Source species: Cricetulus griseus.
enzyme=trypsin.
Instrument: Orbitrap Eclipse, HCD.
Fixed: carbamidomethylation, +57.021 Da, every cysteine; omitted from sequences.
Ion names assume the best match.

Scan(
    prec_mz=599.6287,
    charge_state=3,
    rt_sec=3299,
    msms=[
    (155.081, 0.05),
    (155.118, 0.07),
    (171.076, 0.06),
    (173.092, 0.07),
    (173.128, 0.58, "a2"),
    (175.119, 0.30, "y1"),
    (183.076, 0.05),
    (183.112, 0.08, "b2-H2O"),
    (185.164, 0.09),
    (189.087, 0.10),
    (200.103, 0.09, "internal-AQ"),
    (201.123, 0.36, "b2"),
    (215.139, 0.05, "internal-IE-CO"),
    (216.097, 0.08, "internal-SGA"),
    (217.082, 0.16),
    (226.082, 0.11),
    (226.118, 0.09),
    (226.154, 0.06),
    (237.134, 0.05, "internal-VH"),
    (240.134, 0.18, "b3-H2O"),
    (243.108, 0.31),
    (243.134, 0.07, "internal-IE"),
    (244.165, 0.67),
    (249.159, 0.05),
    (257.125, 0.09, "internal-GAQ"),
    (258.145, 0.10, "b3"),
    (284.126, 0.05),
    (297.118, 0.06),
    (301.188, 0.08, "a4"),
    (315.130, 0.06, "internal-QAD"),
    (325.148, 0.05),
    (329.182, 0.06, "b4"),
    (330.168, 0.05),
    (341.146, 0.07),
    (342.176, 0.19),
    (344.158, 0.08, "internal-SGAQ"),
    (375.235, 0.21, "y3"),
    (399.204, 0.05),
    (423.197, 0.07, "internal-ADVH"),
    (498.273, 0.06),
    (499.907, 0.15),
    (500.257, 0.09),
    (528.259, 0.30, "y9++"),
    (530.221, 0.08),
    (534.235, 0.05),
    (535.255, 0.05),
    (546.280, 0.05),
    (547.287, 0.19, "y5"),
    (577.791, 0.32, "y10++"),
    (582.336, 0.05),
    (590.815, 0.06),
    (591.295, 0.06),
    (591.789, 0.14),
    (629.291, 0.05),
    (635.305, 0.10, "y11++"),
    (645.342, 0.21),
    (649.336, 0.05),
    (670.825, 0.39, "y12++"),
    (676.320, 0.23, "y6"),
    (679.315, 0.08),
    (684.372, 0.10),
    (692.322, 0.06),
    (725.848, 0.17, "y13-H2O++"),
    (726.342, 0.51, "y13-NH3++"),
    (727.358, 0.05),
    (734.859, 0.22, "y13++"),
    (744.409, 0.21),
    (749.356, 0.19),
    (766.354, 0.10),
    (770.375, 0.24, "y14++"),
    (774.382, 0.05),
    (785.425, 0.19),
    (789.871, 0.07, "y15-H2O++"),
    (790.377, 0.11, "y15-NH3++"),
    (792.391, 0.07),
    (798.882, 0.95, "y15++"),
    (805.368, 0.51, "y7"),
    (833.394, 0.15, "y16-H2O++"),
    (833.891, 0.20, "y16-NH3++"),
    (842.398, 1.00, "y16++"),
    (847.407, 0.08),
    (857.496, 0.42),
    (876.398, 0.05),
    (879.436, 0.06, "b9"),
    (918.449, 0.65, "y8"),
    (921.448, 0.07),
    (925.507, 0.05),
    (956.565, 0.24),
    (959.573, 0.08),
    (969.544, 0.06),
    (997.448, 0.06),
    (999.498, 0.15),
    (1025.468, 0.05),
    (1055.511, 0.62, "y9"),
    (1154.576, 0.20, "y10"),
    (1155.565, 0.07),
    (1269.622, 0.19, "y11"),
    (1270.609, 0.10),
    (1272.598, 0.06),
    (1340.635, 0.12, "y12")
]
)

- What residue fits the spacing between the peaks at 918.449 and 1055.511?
  The residue mass of histidine (H) is 137.059, which matches the gap of 137.062.

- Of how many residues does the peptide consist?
  Peptide length = 17 residues.

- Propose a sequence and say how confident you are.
  #1 LSGAQADVHIEEGDSIR (prob. 0.99)
Apparently also in the isolation window: NQVLVFVHSR (2+, m/z 599.84): b2 243.108, b3 342.176, y5 645.342, y6 744.409, y7 857.496, y8 956.565